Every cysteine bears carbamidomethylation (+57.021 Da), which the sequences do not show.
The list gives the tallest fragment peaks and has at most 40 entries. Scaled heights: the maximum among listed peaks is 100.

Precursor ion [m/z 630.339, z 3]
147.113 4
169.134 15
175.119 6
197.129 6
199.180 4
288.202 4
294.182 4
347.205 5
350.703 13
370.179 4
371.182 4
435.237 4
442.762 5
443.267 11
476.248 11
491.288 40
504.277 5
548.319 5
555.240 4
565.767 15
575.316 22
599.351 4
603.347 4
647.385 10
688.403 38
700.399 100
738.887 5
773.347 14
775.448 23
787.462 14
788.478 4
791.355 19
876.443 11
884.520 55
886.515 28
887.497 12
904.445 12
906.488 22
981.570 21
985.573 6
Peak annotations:
700.399 → y6
886.515 → y8
791.355 → b7
773.347 → b7-18
350.703 → y6(2+)
904.445 → b8
876.443 → a8
175.119 → y1
985.573 → y9
504.277 → y4
603.347 → y5
288.202 → y2
435.237 → y8-17(2+)
555.240 → b5-18
Proposed peptide: EDKEAFAIVSVPVSEIR (near certain, 99%)
Elemental formula: C84H137N21O28
Calculated mass: 1887.9942 Da
Matched intensity: 39%
Source protein: Inositol 1,4,5-trisphosphate-gated calcium channel ITPR3 (Itpr3, P70227)
Looks chimeric with: SPLHLVQMPPVIVETAR, charge 3, m/z 629.69; its peaks: y3 347.205, y4 476.248, b5 548.319, y5 575.316, b6 647.385, y6 688.403, b7 775.448, y7 787.462, y8 884.520, b8 906.488, y9 981.570

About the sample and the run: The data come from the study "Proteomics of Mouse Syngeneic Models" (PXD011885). The sample is from Mus musculus. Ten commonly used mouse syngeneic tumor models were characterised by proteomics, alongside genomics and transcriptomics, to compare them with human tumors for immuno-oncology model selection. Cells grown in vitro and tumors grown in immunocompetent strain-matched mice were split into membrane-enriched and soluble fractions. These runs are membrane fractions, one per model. Conditions of this sample: strain: A20; tumor type: B cell lymphoma; extract: membrane-enriched fraction. The sample was digested using trypsin. Instrument: Q Exactive (fragmentation by HCD).